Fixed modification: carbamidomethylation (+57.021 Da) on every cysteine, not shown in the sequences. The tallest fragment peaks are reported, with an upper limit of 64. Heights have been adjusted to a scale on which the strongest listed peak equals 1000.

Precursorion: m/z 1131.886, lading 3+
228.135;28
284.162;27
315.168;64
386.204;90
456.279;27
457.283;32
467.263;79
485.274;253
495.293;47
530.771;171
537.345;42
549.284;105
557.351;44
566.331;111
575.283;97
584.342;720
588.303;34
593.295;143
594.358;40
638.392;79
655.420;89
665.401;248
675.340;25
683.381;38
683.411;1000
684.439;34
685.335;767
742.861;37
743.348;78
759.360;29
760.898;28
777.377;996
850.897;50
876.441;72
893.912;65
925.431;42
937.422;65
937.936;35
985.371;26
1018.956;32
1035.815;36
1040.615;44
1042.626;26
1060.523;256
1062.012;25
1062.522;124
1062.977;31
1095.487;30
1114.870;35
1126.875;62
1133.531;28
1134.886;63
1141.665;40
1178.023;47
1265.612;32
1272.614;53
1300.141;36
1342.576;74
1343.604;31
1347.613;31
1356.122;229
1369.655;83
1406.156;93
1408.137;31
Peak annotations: int. VQ 228.135 | int. PSV 284.162 | int. SVQ 315.168 | b_4 386.204 | int. VPFL 457.283 | b_5-H2O 467.263 | b_5 485.274 | y_9 2+ 530.771 | y_4 549.284 | b_6-H2O 566.331 | b_6 584.342 | int. PFLTE 588.303 | int. PPDPSV 593.295 | a_7 655.420 | b_7-H2O 665.401 | int. PFLTES 675.340 | b_7 683.411 | y_12 2+ 685.335 | y_6-H2O 759.360 | y_6 777.377 | y_7 876.441 | y_16 2+ 893.912 | y_17 2+ 937.422 | y_18 2+ 1018.956 | b_10 1040.615 | y_9 1060.523 | b_11 1141.665 | y_11 1272.614 | y_24-NH3 2+ 1347.613 | y_24 2+ 1356.122 | y_12 1369.655
Matches:
#1 ASVQVVVPFLTESYSSTNDPPDPSVPMCTLR [firm]
Molecular formula: C148H233N37O50S2; Theoretical neutral mass: 3392.6268 Da; Share of listed intensity explained: 79%; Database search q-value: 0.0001; Measured neutral mass: 3392.636 Da

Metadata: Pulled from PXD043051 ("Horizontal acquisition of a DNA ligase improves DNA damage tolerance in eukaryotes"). This one is from Adineta vaga. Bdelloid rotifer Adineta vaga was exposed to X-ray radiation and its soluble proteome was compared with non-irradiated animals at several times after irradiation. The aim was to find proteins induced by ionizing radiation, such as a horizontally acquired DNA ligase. Sample details: material: whole animal soluble protein extract. Digestion of the proteins employed trypsin. The peptides were measured on timsTOF Pro.